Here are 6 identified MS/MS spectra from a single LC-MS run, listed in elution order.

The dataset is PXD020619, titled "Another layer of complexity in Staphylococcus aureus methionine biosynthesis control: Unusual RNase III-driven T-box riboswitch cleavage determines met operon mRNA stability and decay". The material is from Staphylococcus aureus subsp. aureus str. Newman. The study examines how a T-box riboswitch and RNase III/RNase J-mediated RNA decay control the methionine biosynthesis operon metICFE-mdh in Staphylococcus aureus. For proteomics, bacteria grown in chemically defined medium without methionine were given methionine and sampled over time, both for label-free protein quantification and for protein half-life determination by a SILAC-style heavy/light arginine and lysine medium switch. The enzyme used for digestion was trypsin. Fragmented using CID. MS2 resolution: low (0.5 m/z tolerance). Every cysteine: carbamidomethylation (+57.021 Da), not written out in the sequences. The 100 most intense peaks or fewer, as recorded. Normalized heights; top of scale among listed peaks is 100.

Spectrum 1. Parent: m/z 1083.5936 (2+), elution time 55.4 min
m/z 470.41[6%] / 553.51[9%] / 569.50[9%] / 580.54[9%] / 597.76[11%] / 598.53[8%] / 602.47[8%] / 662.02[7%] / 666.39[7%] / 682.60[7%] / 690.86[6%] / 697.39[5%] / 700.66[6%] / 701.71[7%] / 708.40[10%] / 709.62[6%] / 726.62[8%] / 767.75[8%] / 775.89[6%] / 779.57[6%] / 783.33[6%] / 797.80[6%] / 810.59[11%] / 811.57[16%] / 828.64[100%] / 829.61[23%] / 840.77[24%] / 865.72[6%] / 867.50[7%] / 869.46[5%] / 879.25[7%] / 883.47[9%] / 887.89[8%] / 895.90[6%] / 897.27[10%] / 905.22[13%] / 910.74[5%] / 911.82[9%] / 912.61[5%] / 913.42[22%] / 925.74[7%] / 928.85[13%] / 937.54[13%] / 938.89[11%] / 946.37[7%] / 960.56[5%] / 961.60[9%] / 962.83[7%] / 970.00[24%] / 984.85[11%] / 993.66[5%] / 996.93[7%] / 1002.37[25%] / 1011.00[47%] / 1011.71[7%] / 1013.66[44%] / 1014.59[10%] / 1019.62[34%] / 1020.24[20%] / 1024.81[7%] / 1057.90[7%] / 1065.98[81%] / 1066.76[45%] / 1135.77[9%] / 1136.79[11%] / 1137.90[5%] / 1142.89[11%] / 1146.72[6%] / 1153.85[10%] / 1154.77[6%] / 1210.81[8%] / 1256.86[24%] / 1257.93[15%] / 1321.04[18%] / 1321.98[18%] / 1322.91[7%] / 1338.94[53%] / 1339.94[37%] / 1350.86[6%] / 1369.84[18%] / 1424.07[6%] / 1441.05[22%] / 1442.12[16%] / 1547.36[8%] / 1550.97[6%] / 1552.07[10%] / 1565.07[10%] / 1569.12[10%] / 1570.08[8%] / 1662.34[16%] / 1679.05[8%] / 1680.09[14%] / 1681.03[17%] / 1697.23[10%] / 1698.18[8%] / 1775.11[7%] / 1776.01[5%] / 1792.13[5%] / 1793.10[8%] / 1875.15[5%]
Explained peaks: 602.47 [y5], 828.64 [y7], 1013.66 [y9], 1142.89 [y10], 1256.86 [y11], 1369.84 [y12], 1441.05 [y13], 1569.12 [y14], 1697.23 [y15], 913.42 [y16++], 970.00 [y17++], 726.62 [b6], 797.80 [b7], 910.74 [b8], 1024.81 [b9], 1153.85 [b10], 1210.81 [b11], 1338.94 [b12], 1565.07 [b14], 1792.13 [b16], 1011.00 [b18++], 810.59 [y7-H2O], 811.57 [y7-NH3], 1550.97 [y14-H2O], 1680.09 [y15-NH3], 580.54 [b5-H2O], 708.40 [b6-H2O], 779.57 [b7-H2O], 1135.77 [b10-H2O], 1136.79 [b10-NH3], 1321.04 [b12-H2O], 1775.11 [b16-NH3], 829.61 [y7 iso1], 1014.59 [y9 iso1], 1137.90 [b10-NH3 iso1], 1154.77 [b10 iso1], 1257.93 [y11 iso1], 1339.94 [b12 iso1], 1442.12 [y13 iso1], 1570.08 [y14 iso1], 1681.03 [y15-NH3 iso1], 1698.18 [y15 iso1], 1776.01 [b16-NH3 iso1]
Peptide candidates: {"EVLKQQALNEGKPENIVEK": "99%"}

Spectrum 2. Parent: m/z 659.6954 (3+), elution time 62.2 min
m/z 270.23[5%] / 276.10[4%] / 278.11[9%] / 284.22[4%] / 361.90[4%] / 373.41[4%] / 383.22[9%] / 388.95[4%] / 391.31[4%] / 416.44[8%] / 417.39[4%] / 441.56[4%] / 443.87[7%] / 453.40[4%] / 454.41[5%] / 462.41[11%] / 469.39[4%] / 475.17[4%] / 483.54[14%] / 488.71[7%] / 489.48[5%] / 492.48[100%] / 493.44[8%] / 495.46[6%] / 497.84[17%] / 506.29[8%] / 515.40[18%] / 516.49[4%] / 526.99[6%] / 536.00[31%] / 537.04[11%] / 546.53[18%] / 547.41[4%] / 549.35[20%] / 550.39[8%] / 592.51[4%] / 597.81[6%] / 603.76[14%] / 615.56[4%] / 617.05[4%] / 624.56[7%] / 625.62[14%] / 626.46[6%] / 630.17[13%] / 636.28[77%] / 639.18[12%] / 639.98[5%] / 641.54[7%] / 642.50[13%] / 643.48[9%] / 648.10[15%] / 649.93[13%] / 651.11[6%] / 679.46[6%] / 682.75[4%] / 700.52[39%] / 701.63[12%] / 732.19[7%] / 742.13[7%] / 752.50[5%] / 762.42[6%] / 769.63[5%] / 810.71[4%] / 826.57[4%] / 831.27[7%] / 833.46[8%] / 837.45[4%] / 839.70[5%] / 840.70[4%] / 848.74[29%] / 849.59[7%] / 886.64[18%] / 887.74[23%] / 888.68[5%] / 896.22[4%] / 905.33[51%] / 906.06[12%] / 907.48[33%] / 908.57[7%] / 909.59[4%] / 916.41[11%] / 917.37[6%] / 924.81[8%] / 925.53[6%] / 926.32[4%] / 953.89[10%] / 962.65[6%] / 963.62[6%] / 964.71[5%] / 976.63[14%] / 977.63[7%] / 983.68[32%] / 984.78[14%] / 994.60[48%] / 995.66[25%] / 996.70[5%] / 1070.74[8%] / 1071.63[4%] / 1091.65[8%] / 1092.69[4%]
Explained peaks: 515.40 [y5], 643.48 [y6], 700.52 [y7], 886.64 [y8], 983.68 [y9], 492.48 [y9++], 1070.74 [y10], 536.00 [y10++], 649.93 [y12++], 848.74 [y16++], 905.33 [y17++], 603.76 [y17+++], 953.89 [y18++], 636.28 [y18+++], 495.46 [b5], 679.46 [b7], 907.48 [b9], 994.60 [b10], 497.84 [b10++], 1091.65 [b11], 546.53 [b11++], 887.74 [b17++], 916.41 [b18++], 483.54 [y9-H2O++], 516.49 [y5 iso1], 701.63 [y7 iso1], 908.57 [b9 iso1], 984.78 [y9 iso1], 995.66 [b10 iso1], 1071.63 [y10 iso1], 1092.69 [b11 iso1]
Peptide candidates: {"APIGRPSPMSPWGKPTLGK": "99%"}

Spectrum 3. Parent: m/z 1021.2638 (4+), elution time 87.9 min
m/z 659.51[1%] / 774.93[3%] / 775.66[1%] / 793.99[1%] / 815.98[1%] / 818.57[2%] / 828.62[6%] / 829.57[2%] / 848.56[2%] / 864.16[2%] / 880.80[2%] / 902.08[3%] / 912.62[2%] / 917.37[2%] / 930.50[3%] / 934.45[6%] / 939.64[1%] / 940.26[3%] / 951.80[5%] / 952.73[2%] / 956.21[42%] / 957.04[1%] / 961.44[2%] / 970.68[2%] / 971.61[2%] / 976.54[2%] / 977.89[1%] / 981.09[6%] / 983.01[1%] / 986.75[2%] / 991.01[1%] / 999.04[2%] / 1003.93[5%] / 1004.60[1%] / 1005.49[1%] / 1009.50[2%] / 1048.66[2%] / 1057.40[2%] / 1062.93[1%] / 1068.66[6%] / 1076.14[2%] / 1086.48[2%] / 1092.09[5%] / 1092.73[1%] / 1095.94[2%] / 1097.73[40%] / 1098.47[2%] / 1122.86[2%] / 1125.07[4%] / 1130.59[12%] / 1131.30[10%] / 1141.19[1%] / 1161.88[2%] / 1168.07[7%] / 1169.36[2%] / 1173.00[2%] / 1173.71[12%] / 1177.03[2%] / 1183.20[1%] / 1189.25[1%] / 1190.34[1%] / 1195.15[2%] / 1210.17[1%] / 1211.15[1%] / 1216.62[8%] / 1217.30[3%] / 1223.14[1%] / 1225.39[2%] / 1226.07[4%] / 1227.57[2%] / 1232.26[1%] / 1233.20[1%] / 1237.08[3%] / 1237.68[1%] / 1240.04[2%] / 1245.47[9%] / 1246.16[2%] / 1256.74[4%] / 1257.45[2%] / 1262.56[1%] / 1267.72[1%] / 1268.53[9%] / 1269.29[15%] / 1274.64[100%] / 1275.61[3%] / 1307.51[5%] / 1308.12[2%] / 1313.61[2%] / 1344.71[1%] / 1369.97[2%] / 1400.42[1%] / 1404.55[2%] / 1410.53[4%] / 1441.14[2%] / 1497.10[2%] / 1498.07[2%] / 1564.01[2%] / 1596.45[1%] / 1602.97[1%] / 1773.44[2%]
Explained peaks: 828.62 [y7], 956.21 [y8], 1256.74 [y11], 1130.59 [y29+++], 1217.30 [y21-H2O++], 829.57 [y7 iso1], 957.04 [y8 iso1]
Peptide candidates: {"YVSSEQVSEEEINHEREVLKQQALNEGKPENIVEK": "95%"}

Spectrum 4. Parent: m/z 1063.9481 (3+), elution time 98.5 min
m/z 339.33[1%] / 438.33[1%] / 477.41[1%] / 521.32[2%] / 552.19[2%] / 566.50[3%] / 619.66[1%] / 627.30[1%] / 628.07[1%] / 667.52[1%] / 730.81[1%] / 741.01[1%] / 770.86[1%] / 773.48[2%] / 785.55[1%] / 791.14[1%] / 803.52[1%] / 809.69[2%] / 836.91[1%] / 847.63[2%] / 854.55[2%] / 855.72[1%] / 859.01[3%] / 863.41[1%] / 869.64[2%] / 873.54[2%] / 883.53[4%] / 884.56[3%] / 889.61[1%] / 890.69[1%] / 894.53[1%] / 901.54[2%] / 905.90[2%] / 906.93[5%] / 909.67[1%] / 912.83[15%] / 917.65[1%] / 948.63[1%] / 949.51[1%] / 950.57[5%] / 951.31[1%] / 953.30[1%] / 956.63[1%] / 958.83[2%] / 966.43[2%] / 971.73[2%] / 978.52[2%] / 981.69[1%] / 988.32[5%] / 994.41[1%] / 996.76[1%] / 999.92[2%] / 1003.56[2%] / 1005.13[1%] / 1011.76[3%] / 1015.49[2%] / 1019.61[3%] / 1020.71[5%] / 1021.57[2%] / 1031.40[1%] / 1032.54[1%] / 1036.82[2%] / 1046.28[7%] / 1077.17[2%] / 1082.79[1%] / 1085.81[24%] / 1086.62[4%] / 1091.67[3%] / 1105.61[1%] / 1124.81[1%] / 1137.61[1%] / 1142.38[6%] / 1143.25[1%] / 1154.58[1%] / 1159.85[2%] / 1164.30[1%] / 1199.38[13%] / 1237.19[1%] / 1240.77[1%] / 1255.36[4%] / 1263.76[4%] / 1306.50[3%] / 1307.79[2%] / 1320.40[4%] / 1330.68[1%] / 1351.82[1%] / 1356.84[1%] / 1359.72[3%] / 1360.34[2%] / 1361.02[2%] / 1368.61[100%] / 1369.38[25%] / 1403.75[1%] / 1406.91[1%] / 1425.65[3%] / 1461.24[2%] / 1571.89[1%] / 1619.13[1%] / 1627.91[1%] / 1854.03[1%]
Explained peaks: 883.53 [y9], 1011.76 [y10], 859.01 [y16++], 1085.81 [y21++], 1142.38 [y22++], 1199.38 [y23++], 1368.61 [y26++], 1020.71 [b10], 912.83 [b18++ or y26+++], 1021.57 [b10 iso1]
Peptide candidates: {"VGNALPLQNIPVGTVVHNIELKPGKGGQIAR": "99%"}

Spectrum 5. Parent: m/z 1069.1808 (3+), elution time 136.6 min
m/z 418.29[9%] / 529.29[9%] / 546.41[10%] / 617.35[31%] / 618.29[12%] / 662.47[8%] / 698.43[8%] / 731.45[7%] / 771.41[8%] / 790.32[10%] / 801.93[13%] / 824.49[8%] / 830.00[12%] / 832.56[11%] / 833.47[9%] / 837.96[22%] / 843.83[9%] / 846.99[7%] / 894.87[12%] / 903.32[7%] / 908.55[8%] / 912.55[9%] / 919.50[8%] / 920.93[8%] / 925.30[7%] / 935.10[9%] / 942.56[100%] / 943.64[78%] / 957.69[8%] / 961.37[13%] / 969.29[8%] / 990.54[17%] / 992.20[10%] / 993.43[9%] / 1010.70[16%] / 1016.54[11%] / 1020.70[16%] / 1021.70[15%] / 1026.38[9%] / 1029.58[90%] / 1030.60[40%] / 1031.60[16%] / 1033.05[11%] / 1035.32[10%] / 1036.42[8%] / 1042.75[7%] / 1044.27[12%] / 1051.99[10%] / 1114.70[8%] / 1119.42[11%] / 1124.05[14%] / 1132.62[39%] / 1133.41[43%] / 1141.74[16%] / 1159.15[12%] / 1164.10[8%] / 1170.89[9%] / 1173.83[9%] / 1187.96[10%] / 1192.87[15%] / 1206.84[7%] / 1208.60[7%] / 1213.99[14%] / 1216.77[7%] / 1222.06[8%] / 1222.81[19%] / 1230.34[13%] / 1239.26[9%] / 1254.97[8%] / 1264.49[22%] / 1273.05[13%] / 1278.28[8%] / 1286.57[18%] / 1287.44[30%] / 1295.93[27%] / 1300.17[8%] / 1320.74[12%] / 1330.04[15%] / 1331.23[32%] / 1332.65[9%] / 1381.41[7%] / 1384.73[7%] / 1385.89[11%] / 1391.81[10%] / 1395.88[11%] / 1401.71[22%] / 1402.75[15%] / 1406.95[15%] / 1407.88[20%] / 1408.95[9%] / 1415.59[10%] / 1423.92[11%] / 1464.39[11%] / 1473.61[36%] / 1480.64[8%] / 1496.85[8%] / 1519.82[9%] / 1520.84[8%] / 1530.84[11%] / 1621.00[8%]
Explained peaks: 418.29 [y4], 617.35 [y6], 942.56 [y9], 1029.58 [y10], 1401.71 [y13], 1254.97 [y23++], 698.43 [b6], 990.54 [b8], 1519.82 [b13], 1621.00 [b14], 903.32 [b16++], 1132.62 [b20++], 529.29 [y5-NH3], 1496.85 [y14-H2O], 801.93 [b14-H2O++], 1385.89 [b25-H2O++], 546.41 [y5 or b9++], 618.29 [y6 iso1], 1030.60 [y10 iso1], 1402.75 [y13 iso1], 1520.84 [b13 iso1]
Peptide candidates: {"AKYGYDYETMAILTAIDEQSPDIAQGVDK": "90%"}

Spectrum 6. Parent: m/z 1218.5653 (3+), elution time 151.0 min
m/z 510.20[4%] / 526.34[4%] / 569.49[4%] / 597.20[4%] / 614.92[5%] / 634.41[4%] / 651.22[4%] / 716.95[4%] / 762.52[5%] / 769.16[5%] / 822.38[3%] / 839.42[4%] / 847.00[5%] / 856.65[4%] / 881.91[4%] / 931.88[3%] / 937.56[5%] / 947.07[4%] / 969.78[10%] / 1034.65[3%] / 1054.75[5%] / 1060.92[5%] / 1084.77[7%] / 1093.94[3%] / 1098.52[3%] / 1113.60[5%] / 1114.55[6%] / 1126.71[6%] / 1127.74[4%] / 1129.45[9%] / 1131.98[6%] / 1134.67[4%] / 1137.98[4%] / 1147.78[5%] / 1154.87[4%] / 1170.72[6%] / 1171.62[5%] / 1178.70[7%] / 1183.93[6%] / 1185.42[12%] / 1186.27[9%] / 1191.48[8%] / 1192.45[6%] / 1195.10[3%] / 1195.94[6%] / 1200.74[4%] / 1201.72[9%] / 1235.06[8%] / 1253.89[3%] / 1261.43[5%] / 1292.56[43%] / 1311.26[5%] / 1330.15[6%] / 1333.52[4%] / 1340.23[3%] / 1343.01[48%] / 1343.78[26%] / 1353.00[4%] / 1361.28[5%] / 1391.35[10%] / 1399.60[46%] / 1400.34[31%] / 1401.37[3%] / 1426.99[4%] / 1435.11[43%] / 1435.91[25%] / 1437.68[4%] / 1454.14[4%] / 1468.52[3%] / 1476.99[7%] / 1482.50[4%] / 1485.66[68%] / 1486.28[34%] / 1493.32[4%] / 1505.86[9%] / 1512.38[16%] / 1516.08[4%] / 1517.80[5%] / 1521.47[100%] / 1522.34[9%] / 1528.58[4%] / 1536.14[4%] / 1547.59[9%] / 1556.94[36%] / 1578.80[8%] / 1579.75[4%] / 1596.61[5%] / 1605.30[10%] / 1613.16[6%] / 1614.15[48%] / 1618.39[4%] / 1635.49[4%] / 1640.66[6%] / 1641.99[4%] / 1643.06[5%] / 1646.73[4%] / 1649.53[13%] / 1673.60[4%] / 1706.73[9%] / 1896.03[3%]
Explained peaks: 1578.80 [y12], 1134.67 [y18++], 1185.42 [y19++], 1292.56 [y21++], 1399.60 [y23++], 1435.11 [y24++], 1485.66 [y25++], 1400.34 [b26++], 597.20 [b6-NH3], 839.42 [b9-H2O], 1391.35 [b26-H2O++], 1343.01 [y22++ or b25++], 1547.59 [y27-H2O++ or y27-NH3++], 1579.75 [y12 iso1]
Peptide candidates: {"NENANAATALTDVTTQFVTIFESMDNEYMKER": "90%"}